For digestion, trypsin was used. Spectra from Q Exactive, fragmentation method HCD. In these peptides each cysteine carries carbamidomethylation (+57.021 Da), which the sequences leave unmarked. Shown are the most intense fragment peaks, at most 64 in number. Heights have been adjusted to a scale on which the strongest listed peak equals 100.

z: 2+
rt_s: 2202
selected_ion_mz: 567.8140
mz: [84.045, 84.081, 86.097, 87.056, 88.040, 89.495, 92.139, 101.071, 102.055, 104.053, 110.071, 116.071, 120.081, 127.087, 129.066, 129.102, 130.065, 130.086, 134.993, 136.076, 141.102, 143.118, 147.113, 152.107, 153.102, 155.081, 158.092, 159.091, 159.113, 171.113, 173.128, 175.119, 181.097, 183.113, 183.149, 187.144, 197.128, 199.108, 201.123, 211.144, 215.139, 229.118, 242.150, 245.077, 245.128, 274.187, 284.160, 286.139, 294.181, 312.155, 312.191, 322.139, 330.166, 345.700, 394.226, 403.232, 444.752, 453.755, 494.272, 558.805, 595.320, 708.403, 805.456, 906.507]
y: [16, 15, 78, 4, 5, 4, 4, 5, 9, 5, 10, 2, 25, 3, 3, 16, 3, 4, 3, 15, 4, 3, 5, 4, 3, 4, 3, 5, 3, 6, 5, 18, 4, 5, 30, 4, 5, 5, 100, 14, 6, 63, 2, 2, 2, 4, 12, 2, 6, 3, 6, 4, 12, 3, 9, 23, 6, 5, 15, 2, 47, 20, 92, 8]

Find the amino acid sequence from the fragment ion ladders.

The neutral mass of the precursor (m/z 567.8140, 2+) is 1133.613 Da.

y ions: C-terminus first, starting mass water plus a proton (19.018):
y1 175.119: +156.101 = R
y2 274.187: +99.068 = V
y4 494.272: +220.085 = a mass that would fit G + Y
y5 595.320: +101.048 = T
y6 708.403: +113.083 = L/I
y7 805.456: +97.053 = P
y8 906.507: +101.051 = T
Whole peptide (MH+) minus the last y ion: 228.11 = a mass that would fit D + L/I, or E + V

Here is the b series, read from the N-terminus and starting from a proton (1.007):
b2 229.118: +228.111 = a mass that would fit D + L/I, or E + V, or M + P
b3 330.166: +101.048 = T

Reading, N- to C-terminus: {228.111}TPLT{220.085}VR (unresolved stretches are given as masses). Mass does not tell L from I, so L stands for either.

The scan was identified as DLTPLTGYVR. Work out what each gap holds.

228.111 Da is DL, whose residues add up to 228.111.
220.085 Da is GY, whose residues add up to 220.085.
Its calculated mass is 1133.608 Da, and the precursor gives 1133.613.

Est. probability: 0.99
What each peak is: 86.097 imm(L/I); 88.040 a(1); 136.076 imm(Y); 158.092 y(1)-NH3; 171.113 int TP-CO; 175.119 y(1); 181.097 int TP-H2O; 183.149 int PL-CO; 187.144 int LT-CO; 197.128 int LT-H2O; 199.108 int TP; 201.123 a(2); 211.144 int PL; 215.139 int LT; 229.118 b(2); 274.187 y(2); 294.181 int LTP-H2O; 312.155 b(3)-H2O; 312.191 int LTP; 322.139 int TGY; 330.166 b(3); 345.700 y(6)-H2O++; 394.226 y(7)-H2O++; 403.232 y(7)++; 444.752 y(8)-H2O++; 453.755 y(8)++; 494.272 y(4); 558.805 p-H2O++; 595.320 y(5); 708.403 y(6); 805.456 y(7); 906.507 y(8)